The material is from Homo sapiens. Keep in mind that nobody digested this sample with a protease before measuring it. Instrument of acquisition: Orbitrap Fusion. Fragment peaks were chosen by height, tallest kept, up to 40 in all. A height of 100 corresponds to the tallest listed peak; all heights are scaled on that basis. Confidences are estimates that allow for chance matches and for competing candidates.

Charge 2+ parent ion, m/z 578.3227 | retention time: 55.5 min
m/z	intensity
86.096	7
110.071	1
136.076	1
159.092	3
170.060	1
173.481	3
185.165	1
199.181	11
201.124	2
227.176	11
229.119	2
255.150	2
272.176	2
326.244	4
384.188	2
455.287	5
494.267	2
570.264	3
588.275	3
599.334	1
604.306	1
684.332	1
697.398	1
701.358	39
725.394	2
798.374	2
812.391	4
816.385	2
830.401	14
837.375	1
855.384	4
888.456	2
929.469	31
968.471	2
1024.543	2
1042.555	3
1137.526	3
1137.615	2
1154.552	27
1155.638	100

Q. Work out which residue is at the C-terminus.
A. Leucine or isoleucine, symbol L/I.

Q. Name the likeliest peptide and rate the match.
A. LLVEPSRNDL [99%]

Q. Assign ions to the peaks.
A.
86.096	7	L/I immonium
110.071	1	unknown
136.076	1	unknown
159.092	3	unknown
170.060	1	unknown
173.481	3	unknown
185.165	1	unknown
199.181	11	a2
201.124	2	unknown
227.176	11	b2
229.119	2	y2-H2O
255.150	2	unknown
272.176	2	unknown
326.244	4	b3
384.188	2	unknown
455.287	5	b4
494.267	2	unknown
570.264	3	PSRND internal
588.275	3	unknown
599.334	1	unknown
604.306	1	y5
684.332	1	y6-NH3
697.398	1	unknown
701.358	39	y6
725.394	2	unknown
798.374	2	unknown
812.391	4	y7-H2O
816.385	2	unknown
830.401	14	y7
837.375	1	unknown
855.384	4	unknown
888.456	2	unknown
929.469	31	y8
968.471	2	unknown
1024.543	2	b9
1042.555	3	y9
1137.526	3	unknown
1137.615	2	unknown
1154.552	27	unknown
1155.638	100	precursor

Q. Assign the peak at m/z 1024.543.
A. The m/z 1024.543 peak is b9, meaning the first 9 residues (LLVEPSRND), charge 1+.

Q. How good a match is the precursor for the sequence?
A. Theoretical m/z = 578.3220, thus error = +1.1 ppm.

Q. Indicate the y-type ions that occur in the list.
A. y5, y6, y7, y8 and y9.